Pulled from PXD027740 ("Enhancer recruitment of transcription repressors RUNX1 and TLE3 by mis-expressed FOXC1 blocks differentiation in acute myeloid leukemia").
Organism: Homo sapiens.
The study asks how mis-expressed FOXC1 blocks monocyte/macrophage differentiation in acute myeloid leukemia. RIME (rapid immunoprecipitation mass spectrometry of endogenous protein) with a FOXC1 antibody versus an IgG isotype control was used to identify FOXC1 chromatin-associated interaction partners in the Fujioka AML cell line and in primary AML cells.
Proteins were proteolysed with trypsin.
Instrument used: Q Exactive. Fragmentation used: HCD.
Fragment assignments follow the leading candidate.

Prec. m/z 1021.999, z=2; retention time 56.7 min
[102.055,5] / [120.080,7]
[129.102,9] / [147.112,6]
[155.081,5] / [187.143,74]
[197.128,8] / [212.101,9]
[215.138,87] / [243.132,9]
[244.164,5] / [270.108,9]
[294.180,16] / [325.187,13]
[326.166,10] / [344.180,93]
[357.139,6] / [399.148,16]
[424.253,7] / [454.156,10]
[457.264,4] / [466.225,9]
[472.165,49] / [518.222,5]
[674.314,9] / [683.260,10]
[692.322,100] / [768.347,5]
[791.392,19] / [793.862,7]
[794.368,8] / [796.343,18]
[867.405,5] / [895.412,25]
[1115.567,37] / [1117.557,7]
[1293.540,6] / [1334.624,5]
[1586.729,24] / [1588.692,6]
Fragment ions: -
Call: unidentified